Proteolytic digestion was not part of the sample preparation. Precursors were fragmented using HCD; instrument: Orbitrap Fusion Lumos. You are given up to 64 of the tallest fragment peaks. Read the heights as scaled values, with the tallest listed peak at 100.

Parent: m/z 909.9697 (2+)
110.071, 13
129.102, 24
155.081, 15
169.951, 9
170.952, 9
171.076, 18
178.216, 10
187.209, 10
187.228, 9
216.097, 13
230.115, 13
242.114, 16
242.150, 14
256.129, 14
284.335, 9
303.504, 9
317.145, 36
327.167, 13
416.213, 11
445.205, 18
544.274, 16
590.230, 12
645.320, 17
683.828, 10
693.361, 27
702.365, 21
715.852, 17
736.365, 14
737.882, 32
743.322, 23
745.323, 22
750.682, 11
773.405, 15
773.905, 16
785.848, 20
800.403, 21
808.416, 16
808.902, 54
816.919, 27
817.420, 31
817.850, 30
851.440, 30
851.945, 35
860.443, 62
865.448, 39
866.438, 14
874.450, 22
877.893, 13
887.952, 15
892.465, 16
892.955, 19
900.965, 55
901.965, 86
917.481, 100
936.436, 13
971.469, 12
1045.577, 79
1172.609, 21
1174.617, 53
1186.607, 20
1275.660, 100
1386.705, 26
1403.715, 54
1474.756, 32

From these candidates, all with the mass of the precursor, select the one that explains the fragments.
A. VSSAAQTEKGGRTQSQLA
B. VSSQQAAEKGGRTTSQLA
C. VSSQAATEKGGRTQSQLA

Which one? A, VSSAAQTEKGGRTQSQLA.

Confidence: 99%
Fragment assignments: 1275.660 -> y12 | 917.481 -> y9 | 1045.577 -> y10 | 860.443 -> y8 | 900.965 -> prec-H2O++ | 1403.715 -> y13 | 808.902 -> b16++ | 1174.617 -> y11 | 865.448 -> b17++ | 317.145 -> TQS internal | 851.945 -> y17-H2O++ M+1 | 1474.756 -> y14 | 737.882 -> y14++ | 817.420 -> y16++ M+1 | 851.440 -> y17-H2O++ | 816.919 -> y16++ | 693.361 -> y13-H2O++ | 1386.705 -> y13-NH3 | 702.365 -> y13++ | 1172.609 -> b12 | 800.403 -> b16-NH3++ | 445.205 -> TQSQ internal | 645.320 -> b7 | 773.905 -> y15++ M+1 | 544.274 -> b6 | 808.416 -> y16-NH3++ | 773.405 -> y15++ | 256.129 -> b3-H2O | 242.150 -> QL internal | 736.365 -> b15-NH3++ | 216.097 -> QS internal | 327.167 -> b4-H2O | 230.115 -> QT internal | 416.213 -> b5